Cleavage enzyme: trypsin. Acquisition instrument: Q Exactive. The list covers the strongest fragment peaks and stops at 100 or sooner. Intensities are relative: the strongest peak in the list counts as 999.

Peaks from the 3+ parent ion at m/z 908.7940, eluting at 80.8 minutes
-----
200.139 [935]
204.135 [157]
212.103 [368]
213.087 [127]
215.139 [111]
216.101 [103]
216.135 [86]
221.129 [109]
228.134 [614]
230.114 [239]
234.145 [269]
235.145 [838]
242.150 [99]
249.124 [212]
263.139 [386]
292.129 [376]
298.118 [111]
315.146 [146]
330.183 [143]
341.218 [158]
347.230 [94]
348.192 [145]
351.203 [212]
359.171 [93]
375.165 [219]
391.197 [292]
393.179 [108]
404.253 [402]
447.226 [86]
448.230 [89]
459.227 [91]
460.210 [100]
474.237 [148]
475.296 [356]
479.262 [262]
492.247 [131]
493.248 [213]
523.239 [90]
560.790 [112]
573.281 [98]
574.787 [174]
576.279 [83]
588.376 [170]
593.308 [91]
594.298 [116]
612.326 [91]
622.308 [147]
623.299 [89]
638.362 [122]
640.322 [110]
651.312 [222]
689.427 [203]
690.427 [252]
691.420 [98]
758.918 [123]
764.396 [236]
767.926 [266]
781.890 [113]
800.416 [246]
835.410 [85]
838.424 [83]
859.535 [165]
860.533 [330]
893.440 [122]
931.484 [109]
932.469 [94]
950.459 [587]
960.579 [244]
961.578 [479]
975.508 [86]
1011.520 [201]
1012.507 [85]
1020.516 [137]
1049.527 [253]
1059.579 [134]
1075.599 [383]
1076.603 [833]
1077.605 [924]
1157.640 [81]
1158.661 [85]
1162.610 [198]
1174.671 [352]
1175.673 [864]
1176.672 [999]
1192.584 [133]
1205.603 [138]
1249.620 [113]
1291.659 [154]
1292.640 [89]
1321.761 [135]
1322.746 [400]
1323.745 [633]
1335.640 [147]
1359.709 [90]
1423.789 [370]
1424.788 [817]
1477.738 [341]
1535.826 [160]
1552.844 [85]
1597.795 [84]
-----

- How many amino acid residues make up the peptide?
  Length: 25 residues.

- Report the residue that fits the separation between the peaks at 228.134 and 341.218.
  A residue mass of 113.084, that of leucine or isoleucine (L/I), matches the observed gap of 113.084.

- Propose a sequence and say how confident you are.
  NIITDKDPNHVWELVGELGDGAFGK - firm

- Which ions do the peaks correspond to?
  204.135 y2 +GK; 351.203 y3 +F; 479.262 y5 +GA; 594.298 y6 +D; 651.312 y7 +G; 764.396 y8 +L; 893.440 y9 +E; 447.226 y9(2+); 950.459 y10 +G; 1049.527 y11 +V; 1162.610 y12 +L; 1291.659 y13 +E; 1477.738 y14 +W; 1192.584 y22(2+); 228.134 b2 +NI; 341.218 b3 +I; 800.416 b7; 1011.520 b9 +PN; 574.787 b10(2+) +H; 781.890 b13(2+) +VWE; 838.424 b14(2+) +L; 576.279 y6-18; 200.139 a2; 448.230 internal PNHV

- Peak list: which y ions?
  y2, y3, y5, y6, y7, y8, y9, y10, y11, y12, y13, y14 and y22.

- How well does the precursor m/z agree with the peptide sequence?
  That is an error of +1.7 ppm, since the calculated m/z is 908.7924.

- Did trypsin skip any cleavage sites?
  1 skipped, after K6.

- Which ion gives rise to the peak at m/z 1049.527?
  The ion observed at m/z 1049.527 is y11. It represents the last 11 residues (VGELGDGAFGK), charge 1+.